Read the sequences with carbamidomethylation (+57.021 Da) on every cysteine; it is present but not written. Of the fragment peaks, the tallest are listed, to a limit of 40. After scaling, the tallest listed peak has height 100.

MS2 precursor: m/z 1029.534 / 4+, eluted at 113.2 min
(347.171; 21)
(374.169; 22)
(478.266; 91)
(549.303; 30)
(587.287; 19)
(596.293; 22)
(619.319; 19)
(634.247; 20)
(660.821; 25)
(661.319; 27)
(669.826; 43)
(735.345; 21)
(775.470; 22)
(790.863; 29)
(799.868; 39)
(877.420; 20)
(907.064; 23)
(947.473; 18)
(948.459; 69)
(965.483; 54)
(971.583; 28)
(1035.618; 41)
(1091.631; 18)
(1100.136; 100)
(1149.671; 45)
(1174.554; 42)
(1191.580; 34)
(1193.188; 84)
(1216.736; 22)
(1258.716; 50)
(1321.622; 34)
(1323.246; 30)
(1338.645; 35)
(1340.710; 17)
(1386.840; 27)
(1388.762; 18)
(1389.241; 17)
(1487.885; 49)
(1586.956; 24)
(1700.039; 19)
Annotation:
478.266,y4
549.303,y5
775.470,y7
1216.736,y11
1386.840,y13
1487.885,y14
1586.956,y15
1700.039,y16
907.064,y17++
971.583,y18++
1035.618,y19++
1100.136,y20++
1149.671,y21++
1193.188,y22++
1258.716,y23++
1388.762,y25++
347.171,b3
965.483,b9
1191.580,b11
596.293,b11++
1338.645,b12
669.826,b12++
735.345,b13++
799.868,b14++
1091.631,y20-NH3++
877.420,b8-NH3
947.473,b9-H2O
948.459,b9-NH3
1174.554,b11-NH3
587.287,b11-H2O++
1321.622,b12-NH3
660.821,b12-H2O++
661.319,b12-NH3++
790.863,b14-H2O++
374.169,int. PEF
619.319,int. PIHAEA
Best candidate: QFAPIHAEAPEFMEMSVEQEILVTGIKVVDLLAPYAK at M+1 - 90%
Theoretical neutral mass: 4113.1207 Da
Explained intensity: 94%
Backbone bonds with an ion: 20 of 36
Protein's organism: Homo sapiens
Order not fixed by the main ion series: Q1-A3, P4-A9, P10-E11, G25-I26, K27-D30, P34-K37

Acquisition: Organism(s): Homo sapiens. The proteins underwent trypsin digestion. Fragmentation mode: HCD.